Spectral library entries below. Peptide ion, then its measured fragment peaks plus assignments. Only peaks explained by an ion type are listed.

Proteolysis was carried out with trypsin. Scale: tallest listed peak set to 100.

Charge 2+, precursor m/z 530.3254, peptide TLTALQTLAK
[74.061, 4] = a1,
[84.045, 22] = Q-NH3 immonium,
[84.082, 9] = K-NH3 immonium,
[86.097, 100] = L/I immonium,
[101.072, 11] = Q immonium,
[129.103, 18] = y1-H2O,
[130.087, 7] = y1-NH3,
[147.113, 11] = y1,
[187.145, 91] = a2,
[201.124, 6] = y2-NH3,
[215.140, 21] = b2,
[432.283, 3] = y4,
[560.343, 3] = y5,
[673.425, 9] = y6,
[744.461, 9] = y7,
[845.513, 19] = y8
ID confidence: very strong, 99%

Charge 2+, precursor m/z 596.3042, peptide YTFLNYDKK
[84.081, 14] = K-NH3 immonium,
[86.097, 36] = L/I immonium,
[120.081, 35] = F immonium,
[129.103, 24] = y1-H2O,
[130.086, 15] = y1-NH3,
[136.076, 100] = Y immonium,
[147.113, 19] = y1,
[228.135, 3] = LN internal,
[237.123, 41] = a2,
[247.108, 11] = b2-H2O,
[265.118, 15] = b2,
[275.208, 17] = y2,
[394.177, 14] = b3-H2O,
[464.252, 7] = y7++,
[514.779, 8] = y8++,
[553.298, 4] = y4,
[667.339, 20] = y5,
[780.429, 19] = y6,
[927.496, 29] = y7
ID confidence: very strong, 99%

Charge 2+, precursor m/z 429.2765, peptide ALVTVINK
[72.082, 37] = V immonium,
[74.061, 4] = T immonium,
[84.081, 12] = K-NH3 immonium,
[86.097, 85] = L/I immonium,
[129.103, 16] = y1-H2O,
[130.086, 7] = y1-NH3,
[147.113, 9] = y1,
[157.134, 100] = a2,
[173.128, 8] = VT-CO internal,
[183.113, 3] = VT-H2O internal,
[185.129, 33] = b2,
[185.164, 8] = LV-CO internal,
[200.139, 4] = IN-CO internal,
[201.124, 13] = VT internal,
[213.160, 2] = LV internal,
[228.134, 2] = IN internal,
[244.129, 4] = y2-NH3,
[261.156, 22] = y2,
[284.197, 2] = b3,
[314.208, 1] = LVT internal,
[374.239, 18] = y3,
[473.307, 8] = y4,
[574.357, 12] = y5,
[673.426, 4] = y6
ID confidence: very strong, 99%